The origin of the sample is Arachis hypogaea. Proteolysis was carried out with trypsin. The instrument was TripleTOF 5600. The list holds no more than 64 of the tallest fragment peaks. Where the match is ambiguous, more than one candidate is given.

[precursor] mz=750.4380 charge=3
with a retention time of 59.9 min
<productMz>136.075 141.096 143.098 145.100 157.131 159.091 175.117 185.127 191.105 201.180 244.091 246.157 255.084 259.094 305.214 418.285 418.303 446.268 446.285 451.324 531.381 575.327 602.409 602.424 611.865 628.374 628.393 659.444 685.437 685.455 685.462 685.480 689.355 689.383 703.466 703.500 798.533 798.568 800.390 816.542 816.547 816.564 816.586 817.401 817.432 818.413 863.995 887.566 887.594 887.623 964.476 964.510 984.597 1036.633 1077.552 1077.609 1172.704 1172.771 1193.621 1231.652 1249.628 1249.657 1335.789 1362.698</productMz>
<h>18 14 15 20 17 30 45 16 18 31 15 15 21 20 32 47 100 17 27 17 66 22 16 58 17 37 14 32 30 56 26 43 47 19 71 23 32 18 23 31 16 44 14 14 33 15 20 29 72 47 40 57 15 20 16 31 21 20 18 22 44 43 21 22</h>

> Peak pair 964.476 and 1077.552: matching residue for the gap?
The spacing of 113.076 matches leucine or isoleucine (L/I), whose residue mass is 113.084.

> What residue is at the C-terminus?
R, arginine.

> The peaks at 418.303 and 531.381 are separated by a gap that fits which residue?
A residue mass of 113.084, that of leucine or isoleucine (L/I), matches the observed gap of 113.078.

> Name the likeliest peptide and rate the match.
(+304.21)-LLATLALGDLFQNESLAR (confidence 0.99)

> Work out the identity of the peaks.
175.117 -> y1, 246.157 -> y2, 446.268 -> y4, 689.355 -> y6, 817.401 -> y7, 964.476 -> y8, 1077.552 -> y9, 1249.628 -> y11, 1362.698 -> y12, 418.303 -> b1, 531.381 -> b2, 602.424 -> b3, 703.466 -> b4, 816.547 -> b5, 887.594 -> b6, 1172.704 -> b9, 800.390 -> y7-NH3, 685.455 -> b4-H2O, 798.533 -> b5-H2O, 185.127 -> internal LA, 244.091 -> internal NE, 305.214 -> cleaved tag

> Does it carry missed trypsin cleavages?
The peptide contains none.